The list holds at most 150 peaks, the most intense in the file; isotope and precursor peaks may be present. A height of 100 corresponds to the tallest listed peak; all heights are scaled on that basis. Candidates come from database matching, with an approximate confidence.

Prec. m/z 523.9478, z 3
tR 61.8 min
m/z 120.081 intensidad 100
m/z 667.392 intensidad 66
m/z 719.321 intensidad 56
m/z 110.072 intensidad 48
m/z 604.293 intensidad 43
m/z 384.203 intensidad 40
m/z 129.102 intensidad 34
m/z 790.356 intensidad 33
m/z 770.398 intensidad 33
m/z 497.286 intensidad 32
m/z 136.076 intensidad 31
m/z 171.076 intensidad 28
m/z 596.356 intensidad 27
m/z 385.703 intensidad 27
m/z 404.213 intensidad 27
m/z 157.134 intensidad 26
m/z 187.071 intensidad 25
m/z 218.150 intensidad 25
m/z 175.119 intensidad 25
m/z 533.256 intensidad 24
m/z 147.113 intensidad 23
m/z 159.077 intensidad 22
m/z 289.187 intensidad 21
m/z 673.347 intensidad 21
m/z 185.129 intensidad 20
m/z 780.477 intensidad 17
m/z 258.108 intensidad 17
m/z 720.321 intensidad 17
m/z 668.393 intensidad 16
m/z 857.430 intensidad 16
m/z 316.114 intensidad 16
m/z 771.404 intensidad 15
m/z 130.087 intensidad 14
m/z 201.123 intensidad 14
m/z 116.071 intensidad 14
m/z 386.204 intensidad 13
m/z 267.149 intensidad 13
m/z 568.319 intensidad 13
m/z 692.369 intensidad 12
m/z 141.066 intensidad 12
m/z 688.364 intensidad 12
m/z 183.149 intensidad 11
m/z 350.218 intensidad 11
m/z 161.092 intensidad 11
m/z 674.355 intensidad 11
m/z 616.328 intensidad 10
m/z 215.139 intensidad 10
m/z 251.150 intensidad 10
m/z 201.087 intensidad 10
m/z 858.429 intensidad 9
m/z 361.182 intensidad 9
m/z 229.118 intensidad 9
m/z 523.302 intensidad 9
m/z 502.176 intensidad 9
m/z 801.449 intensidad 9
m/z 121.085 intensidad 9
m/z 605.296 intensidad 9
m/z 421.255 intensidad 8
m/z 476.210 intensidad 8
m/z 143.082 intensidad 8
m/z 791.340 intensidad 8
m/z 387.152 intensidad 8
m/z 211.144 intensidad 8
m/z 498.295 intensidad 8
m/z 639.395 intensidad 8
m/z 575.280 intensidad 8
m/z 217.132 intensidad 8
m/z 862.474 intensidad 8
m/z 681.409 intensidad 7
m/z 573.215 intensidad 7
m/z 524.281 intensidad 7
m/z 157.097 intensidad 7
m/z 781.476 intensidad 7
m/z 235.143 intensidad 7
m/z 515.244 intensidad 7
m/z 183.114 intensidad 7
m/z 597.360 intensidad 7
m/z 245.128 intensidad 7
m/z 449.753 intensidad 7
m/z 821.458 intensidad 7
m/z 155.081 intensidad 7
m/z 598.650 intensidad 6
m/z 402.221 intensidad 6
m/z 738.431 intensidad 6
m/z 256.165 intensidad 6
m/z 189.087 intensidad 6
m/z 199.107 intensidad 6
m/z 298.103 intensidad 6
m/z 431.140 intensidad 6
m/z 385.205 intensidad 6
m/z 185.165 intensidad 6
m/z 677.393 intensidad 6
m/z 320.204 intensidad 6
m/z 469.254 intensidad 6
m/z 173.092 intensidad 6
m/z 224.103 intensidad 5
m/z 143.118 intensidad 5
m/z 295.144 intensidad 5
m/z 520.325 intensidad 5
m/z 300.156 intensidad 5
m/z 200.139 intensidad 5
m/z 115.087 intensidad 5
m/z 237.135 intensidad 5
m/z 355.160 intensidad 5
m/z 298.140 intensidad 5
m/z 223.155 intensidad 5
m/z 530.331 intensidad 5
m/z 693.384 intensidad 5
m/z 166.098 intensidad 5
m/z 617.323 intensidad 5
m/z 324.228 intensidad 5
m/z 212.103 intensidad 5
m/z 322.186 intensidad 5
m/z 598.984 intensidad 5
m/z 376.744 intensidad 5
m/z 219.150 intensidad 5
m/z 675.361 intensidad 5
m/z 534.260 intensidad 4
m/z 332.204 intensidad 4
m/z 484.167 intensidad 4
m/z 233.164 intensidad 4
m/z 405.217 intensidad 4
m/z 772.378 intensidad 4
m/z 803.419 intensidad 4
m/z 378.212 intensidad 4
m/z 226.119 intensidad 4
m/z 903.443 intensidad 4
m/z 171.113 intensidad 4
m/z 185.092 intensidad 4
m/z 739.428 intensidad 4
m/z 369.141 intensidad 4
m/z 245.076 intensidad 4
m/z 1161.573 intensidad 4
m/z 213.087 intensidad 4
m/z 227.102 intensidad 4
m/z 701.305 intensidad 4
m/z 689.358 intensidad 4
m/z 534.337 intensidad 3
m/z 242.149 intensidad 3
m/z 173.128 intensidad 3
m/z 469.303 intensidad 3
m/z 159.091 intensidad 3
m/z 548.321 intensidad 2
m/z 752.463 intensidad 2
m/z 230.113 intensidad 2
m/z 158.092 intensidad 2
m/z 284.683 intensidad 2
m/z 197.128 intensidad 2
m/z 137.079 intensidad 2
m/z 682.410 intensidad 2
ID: FVHLVALADAEDAAK
Reliability: 0.99
Modifications: none | Formula: C71H112N18O22 | Calculated mass: 1568.8199 Da | Mass error: +1.1 ppm | Matched intensity: 58% | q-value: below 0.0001 | Protein's organism: Myxococcus xanthus | Observed mass: 1568.822 Da
Annotated peaks: imm. H (110.072), internal AA-CO (115.087), imm. F (120.081), imm. F iso1 (121.085), y1-H2O (129.102), y1-NH3 (130.087), internal AA (143.082), internal VA-CO (143.118), y1 (147.113), internal AL-CO (157.134), internal AD-CO (159.077), internal VA (171.113), internal AE-CO (173.092), internal AL (185.129), internal AD (187.071), y2-H2O (200.139), internal AE (201.087), y2-NH3 (201.123), y2 (218.150), a2 (219.150), internal HL-CO (223.155), internal VH (237.135), internal ED (245.076), internal HL (251.150), internal ALA (256.165), internal ADA (258.108), y3 (289.187), internal DAE-H2O (298.103), internal LAD (300.156), internal DAE (316.114), internal VHL (350.218), b3 (384.203), b3 iso1 (385.205), y4-H2O (386.204), internal ADAE (387.152), y4 (404.213), y4 iso1 (405.217), internal HLVA (421.255), internal DAED (431.140), b4 (497.286), y5-H2O (515.244), y5 (533.256), y5 iso1 (534.260), b5 (596.356), b5 iso1 (597.360), y6 (604.293), y6 iso1 (605.296), a6 (639.395), b6 (667.392), b6 iso1 (668.393), y7-H2O (701.305), y7 (719.321), y7 iso1 (720.321), b7 (780.477), b7 iso1 (781.476), y8 (790.356), y9 (903.443)

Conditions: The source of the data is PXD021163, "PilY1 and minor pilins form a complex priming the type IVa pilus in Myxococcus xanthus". organism=Myxococcus xanthus DK 1622. Proteolysis: trypsin. Run on Q Exactive.